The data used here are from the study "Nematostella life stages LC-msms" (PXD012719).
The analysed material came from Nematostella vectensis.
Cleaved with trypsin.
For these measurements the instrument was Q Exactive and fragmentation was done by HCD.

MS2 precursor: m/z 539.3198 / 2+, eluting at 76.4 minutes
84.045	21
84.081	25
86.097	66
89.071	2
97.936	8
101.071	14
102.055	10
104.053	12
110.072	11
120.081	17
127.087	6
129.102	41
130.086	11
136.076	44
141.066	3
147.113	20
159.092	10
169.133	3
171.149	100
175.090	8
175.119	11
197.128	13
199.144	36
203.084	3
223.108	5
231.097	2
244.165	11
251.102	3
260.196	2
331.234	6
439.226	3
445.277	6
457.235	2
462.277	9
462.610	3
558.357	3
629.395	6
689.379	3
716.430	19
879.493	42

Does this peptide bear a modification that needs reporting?
No.

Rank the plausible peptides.
VVYSALNALK (secure)

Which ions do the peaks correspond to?
147.113: y1, 260.196: y2, 331.234: y3, 445.277: y4, 558.357: y5, 629.395: y6, 716.430: y7, 879.493: y8, 199.144: b2, 129.102: y1-H2O, 130.086: y1-NH3, 171.149: a2, 223.108: internal-YS-CO, 251.102: internal-YS, 84.081: K-NH3 immonium, 86.097: L/I immonium, 136.076: Y immonium

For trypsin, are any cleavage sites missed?
No missed sites.

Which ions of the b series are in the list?
b2.

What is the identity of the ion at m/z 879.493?
m/z 879.493 is due to y8, that is, the last 8 residues (YSALNALK), charge 1+.

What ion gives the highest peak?
The signal at m/z 171.149 is annotated a2: the first 2 residues (VV), charge 1+, minus CO.